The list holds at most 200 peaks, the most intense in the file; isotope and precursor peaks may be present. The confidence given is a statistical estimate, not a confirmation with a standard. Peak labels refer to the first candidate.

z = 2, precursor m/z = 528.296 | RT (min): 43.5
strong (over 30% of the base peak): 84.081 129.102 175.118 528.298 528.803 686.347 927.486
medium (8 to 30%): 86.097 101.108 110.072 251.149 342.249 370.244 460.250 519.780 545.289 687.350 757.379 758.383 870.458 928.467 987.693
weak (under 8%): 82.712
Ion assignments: 84.081 = immonium K-17, 86.097 = immonium L/I, 101.108 = a1, 175.118 = y1, 342.249 = a4, 370.244 = b4, 460.250 = y4, 519.780 = p-17^2, 528.298 = p^2, 528.803 = p^2+i, 686.347 = y6, 687.350 = y6+i, 757.379 = y7, 758.383 = y7+i, 870.458 = y8, 927.486 = y9
Peptide matches:
1. KGLAPEVADR (confident)
Modified residues: none
Chemical formula: C45H78N14O15
Theoretical neutral mass: 1054.5771 Da
Order taken from the database: P5-E6, V7-D9

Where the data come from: The study covers Homo sapiens and Mus musculus. The proteins underwent trypsin digestion. Note that the instrument was Q Exactive.